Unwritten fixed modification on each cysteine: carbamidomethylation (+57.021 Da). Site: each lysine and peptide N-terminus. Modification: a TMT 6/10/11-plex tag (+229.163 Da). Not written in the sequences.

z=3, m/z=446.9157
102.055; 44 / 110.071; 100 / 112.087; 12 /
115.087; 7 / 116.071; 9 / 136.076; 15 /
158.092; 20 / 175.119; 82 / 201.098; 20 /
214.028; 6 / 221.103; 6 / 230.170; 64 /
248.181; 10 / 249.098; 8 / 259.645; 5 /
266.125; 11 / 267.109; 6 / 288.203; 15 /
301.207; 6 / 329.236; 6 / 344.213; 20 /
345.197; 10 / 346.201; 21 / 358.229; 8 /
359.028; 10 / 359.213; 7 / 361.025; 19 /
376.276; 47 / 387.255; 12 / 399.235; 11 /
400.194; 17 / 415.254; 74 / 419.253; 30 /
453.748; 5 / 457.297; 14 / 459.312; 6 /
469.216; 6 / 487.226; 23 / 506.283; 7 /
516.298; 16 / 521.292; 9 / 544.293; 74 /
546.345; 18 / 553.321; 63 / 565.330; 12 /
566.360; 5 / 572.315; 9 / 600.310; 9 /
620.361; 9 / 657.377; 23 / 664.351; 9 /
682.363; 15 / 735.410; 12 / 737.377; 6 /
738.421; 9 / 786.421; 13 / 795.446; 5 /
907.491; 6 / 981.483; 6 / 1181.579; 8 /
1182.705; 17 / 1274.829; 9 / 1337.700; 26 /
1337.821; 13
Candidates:
* NAELEHQLR (99%)
Mods: only the fixed ones; Chemical formula: C54[13C]4H96N17[15N]O18; Error: -0.1 ppm; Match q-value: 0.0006; Observed mass: 1337.725 Da; Residues the ladder does not order: H6-Q7
Peaks accounted for:
- 175.119: y1
- 288.203: y2
- 553.321: y4
- 682.363: y5
- 795.446: y6
- 344.213: b1
- 415.254: b2
- 544.293: b3
- 657.377: b4
- 786.421: b5
- 158.092: y1-NH3
- 399.235: y3-NH3
- 664.351: y5-H2O
- 453.748: y7-H2O 2+
- 387.255: a2
- 516.298: a3
- 249.098: internal-EH-H2O
- 266.125: internal-HQ
- 267.109: internal-EH
- 102.055: immonium E
- 110.071: immonium H
- 112.087: immonium R-NH3
- 230.170: intact tag

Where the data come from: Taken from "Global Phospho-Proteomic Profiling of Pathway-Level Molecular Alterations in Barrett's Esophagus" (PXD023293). The sample under study is from Homo sapiens. The sample: material: esophageal biopsy; multiplexed: Barrett's esophagus, paired adjacent normal and non-Barrett's control biopsies. Protein digestion was performed with trypsin. Spectra from Q Exactive HF-X. Note that fragments of known charge are reported as if singly charged.